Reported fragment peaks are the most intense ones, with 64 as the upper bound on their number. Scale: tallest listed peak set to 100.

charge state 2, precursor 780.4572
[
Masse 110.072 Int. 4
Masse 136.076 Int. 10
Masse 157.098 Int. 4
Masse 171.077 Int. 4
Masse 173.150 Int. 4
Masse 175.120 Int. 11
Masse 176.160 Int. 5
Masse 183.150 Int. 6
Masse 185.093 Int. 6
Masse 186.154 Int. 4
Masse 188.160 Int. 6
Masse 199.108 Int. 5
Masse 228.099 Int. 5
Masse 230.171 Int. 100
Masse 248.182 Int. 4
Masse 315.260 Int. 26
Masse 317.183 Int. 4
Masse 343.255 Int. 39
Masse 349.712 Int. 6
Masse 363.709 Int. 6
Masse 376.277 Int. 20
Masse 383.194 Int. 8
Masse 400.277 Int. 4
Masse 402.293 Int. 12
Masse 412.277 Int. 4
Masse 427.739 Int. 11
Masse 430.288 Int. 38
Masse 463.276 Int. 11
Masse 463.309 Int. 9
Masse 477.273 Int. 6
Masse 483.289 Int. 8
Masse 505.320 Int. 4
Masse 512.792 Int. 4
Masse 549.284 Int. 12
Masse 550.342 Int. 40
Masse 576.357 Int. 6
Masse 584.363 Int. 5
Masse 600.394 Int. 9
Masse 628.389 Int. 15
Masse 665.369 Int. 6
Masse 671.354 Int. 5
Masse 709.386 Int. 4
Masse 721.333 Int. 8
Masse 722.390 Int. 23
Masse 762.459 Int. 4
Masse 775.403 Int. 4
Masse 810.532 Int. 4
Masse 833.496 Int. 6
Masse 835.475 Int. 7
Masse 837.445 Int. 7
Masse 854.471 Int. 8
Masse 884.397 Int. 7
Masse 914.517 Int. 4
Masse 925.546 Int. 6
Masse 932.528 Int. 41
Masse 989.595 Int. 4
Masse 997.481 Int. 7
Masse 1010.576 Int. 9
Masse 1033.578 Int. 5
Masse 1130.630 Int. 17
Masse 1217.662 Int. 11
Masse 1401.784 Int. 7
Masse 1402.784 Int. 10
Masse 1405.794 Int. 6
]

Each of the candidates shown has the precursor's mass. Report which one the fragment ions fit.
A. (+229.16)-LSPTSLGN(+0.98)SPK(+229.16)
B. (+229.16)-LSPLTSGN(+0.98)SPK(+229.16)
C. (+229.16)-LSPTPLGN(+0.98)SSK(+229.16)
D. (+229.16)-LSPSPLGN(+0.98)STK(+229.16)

Candidate C, (+229.16)-LSPTPLGN(+0.98)SSK(+229.16). b and y ions matched in the spectrum: 8 for A, 6 for B, 14 for C and 6 for D.

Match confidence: firm, 99%
Interpreted peaks: 376.28 [y1 +K(+229.16)], 463.31 [y2 +S], 550.34 [y3 +S], 665.37 [y4 +N(+0.98)], 722.39 [y5 +G], 835.48 [y6 +L], 932.53 [y7 +P], 1033.58 [y8 +T], 1130.63 [y9 +P], 1217.66 [y10 +S], 343.26 [b1 +(+229.16)-L], 430.29 [b2 +S], 628.39 [b4 +PT], 1010.58 [b8], 914.52 [y7-H2O], 412.28 [b2-H2O], 315.26 [a1], 402.29 [a2], 600.39 [a4], 157.10 [int SP-CO], 185.09 [int SP], 199.11 [int PT], 383.19 [int SPTP], 230.17 [intact tag]